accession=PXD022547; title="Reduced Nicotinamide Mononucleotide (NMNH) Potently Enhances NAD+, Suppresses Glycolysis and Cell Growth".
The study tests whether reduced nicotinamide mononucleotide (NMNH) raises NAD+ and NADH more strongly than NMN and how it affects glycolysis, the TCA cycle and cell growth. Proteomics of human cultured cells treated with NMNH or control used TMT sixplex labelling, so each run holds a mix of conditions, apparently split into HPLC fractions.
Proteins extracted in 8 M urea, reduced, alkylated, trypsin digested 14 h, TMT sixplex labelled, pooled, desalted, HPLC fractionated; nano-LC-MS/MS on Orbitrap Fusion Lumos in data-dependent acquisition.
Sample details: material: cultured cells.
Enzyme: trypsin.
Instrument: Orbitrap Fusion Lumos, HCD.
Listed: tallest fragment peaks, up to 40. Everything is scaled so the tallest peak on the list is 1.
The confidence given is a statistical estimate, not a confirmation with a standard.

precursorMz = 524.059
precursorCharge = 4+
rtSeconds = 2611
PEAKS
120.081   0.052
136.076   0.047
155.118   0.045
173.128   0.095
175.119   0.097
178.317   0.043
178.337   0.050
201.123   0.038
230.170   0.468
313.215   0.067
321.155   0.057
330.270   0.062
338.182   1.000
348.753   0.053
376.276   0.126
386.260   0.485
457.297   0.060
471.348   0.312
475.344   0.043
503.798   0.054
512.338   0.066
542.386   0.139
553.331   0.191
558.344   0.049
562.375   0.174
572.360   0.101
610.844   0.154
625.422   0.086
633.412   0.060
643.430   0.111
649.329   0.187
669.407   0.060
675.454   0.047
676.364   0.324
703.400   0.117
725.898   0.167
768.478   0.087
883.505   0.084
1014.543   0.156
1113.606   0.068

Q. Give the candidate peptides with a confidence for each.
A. IK(+229.16)ATVMDVK(+229.16)PVDYR [99%]

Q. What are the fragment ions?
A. Y immonium = 136.08, internal TV-28 = 173.13, y1 = 175.12, internal TV = 201.12, whole tag = 230.17, b4-18^2 = 313.22, y2-17 = 321.16, y2 = 338.18, b2 = 471.35, y6^2 = 503.80, b3 = 542.39, y7^2 = 553.33, internal DVK(+229.16) = 572.36, y8^2 = 610.84, b4-18 = 625.42, b4 = 643.43, y5 = 649.33, internal DVK(+229.16)P = 669.41, y9^2 = 676.36, internal MDVK(+229.16) = 703.40, y10^2 = 725.90

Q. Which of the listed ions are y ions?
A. y1, y2, y5, y6, y7, y8, y9 and y10.

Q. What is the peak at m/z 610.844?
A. Identity of m/z 610.844: y8^2 - the last 8 residues (DVKPVDYR), charge 2+.

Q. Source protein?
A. Replication protein A 70 kDa DNA-binding subunit (RPA1, P27694), residues 587 to 600.